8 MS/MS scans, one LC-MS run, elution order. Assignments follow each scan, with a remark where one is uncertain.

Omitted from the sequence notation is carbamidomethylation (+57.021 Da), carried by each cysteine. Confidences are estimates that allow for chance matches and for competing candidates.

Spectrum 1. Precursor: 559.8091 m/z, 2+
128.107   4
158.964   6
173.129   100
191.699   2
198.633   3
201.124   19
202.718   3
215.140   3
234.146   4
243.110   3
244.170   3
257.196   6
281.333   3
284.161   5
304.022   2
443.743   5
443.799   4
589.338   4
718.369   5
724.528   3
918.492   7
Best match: SITVEQNLSK
Confidence: probable, 90%
Molecular formula: C47H83N13O18 | Residues whose order the peaks leave open: S1-I2, T3-V4, Q6-L8, S9-K10
Assigned peaks: y2 +SK at 234.15, y5 +QNL at 589.34, y6 +E at 718.37, y8 +TV at 918.49, b2 +SI at 201.12, b3-H2O at 284.16, a2 at 173.13, int. IT at 215.14, int. QN at 243.11

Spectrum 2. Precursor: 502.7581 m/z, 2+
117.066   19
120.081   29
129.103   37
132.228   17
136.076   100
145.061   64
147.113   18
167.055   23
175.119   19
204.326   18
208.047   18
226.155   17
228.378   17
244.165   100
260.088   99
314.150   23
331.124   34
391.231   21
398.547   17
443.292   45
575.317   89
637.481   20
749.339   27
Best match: SGDAVPSFPK
Confidence: secure, 99%
Molecular formula: C45H69N11O15 | Residues whose order the peaks leave open: S1-G2, P6-S7
Assigned peaks: y1 +K at 147.11, y2 +P at 244.17, y3 +F at 391.23, y5 +PS at 575.32, b2 +SG at 145.06, b3 +D at 260.09, b4 +A at 331.12, y1-H2O at 129.10, y2-H2O at 226.16, a2 at 117.07, immonium F at 120.08

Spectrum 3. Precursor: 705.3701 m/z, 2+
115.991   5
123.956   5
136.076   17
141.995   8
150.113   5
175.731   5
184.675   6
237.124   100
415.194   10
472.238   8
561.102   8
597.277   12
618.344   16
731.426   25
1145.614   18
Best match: TYGGSNVIASDVVK
Confidence: uncertain, 60%
Could also be: anything else (uncertain, 40%)
Assigned peaks: y6 at 618.34, y7 +I at 731.43, y12 at 1145.61, a2 at 237.12, immonium Y at 136.08

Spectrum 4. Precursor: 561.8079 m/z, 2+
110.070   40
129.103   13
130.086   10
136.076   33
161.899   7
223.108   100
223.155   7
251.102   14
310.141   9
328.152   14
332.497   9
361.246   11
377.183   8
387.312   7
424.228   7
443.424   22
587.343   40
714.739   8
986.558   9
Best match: SYTALPETIK
Confidence: probable, 90%
Molecular formula: C51H83N11O17 | Residues whose order the peaks leave open: S1-Y2, T3-L5, P6-E7, T8-K10
Assigned peaks: y3 +TIK at 361.25, y5 +PE at 587.34, b2 +SY at 251.10, y1-H2O at 129.10, y1-NH3 at 130.09, a2 at 223.11, int. PET-H2O at 310.14, int. PET at 328.15, immonium Y at 136.08

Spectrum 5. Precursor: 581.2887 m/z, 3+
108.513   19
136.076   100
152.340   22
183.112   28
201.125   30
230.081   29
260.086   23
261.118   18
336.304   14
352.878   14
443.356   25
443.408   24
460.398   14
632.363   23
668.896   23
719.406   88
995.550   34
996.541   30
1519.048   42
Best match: LDSGDMQYLSTEVRK
Confidence: uncertain, 60%
Could also be: anything else (uncertain, 40%)
Assigned peaks: y5 at 632.36, y6 +S at 719.41, y8 +YL at 995.55, a2 at 201.13, int. DSG at 260.09, immonium Y at 136.08

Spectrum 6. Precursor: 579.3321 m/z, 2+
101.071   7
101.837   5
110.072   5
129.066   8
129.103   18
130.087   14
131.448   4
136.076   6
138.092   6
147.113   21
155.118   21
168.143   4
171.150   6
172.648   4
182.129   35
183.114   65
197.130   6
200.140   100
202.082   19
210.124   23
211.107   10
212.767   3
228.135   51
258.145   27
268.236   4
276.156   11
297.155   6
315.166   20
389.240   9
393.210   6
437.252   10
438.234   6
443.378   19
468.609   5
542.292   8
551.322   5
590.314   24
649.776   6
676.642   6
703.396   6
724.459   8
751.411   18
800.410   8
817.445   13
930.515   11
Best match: QVINLSNIEK
Confidence: secure, 99%
Molecular formula: C50H88N14O17 | Residues whose order the peaks leave open: Q1-V2, S6-N7
Assigned peaks: y1 +K at 147.11, y2 +E at 276.16, y3 +I at 389.24, y5 +SN at 590.31, y6 +L at 703.40, y7 +N at 817.45, y8 +I at 930.52, b2 +QV at 228.14, y1-H2O at 129.10, y1-NH3 at 130.09, y2-H2O at 258.15, y7-NH3 at 800.41, b2-H2O at 210.12, b2-NH3 at 211.11, b4-H2O at 437.25, b4-NH3 at 438.23, b5-NH3 at 551.32, b7-H2O at 751.41, a1 at 101.07, a2 at 200.14, int. SN at 202.08, int. NLS-H2O at 297.16, int. NLS at 315.17

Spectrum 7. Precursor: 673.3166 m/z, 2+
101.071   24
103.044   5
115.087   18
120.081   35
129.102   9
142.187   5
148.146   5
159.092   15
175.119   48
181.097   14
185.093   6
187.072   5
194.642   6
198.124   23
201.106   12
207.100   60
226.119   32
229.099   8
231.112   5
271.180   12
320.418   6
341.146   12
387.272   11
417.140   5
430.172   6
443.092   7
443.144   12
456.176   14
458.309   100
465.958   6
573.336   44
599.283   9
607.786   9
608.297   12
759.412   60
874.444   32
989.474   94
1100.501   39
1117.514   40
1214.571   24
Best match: MPQDDWDAVLR
Confidence: secure, 99%
Molecular formula: C58H88N16O19S | Residues whose order the peaks leave open: V9-L10
Assigned peaks: y1 +R at 175.12, y3 +VL at 387.27, y4 +A at 458.31, y5 +D at 573.34, y6 +W at 759.41, y7 +D at 874.44, y8 +D at 989.47, y9 +Q at 1117.51, y10 +P at 1214.57, y10^2+ at 607.79, b2 +MP at 229.10, y2-NH3 at 271.18, y9-NH3 at 1100.50, y10-NH3^2+ at 599.28, a2 at 201.11, int. DA at 187.07, int. PQ-CO at 198.12, int. PQ at 226.12, int. PQD at 341.15, int. DDW at 417.14, int. PQDD at 456.18, immonium Q at 101.07, immonium W at 159.09

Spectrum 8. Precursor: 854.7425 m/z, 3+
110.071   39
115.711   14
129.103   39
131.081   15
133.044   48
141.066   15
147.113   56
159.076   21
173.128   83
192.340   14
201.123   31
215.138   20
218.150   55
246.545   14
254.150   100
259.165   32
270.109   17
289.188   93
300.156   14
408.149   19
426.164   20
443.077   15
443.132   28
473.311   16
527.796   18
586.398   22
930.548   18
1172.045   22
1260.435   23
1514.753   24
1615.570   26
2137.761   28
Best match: ASIEGTCSIEGDEFHDIDIAIAAK
Confidence: probable, 90%
Molecular formula: C109H172N28O41S | Residues whose order the peaks leave open: A1-S2, I3-E10, G11-D18, A20-I21
Assigned peaks: y1 +K at 147.11, y2 +A at 218.15, y3 +A at 289.19, y5 +AI at 473.31, y6 +I at 586.40, y14 at 1514.75, b2 +AS at 159.08, y1-H2O at 129.10, y2-NH3 at 201.12, b2-H2O at 141.07, b3-H2O at 254.15, a2 at 131.08, int. IEG at 300.16, immonium H at 110.07, immonium C(cam) at 133.04

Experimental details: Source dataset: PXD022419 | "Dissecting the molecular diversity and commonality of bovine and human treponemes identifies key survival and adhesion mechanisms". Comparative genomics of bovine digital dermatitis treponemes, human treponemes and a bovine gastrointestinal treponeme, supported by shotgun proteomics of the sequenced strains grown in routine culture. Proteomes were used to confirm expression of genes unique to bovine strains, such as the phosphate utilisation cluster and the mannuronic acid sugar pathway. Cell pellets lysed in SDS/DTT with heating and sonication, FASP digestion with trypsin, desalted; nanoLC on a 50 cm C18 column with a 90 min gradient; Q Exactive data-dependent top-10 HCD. Conditions of this sample: material: cell pellet. The peptides result from digestion with trypsin. The spectra were recorded on Q Exactive.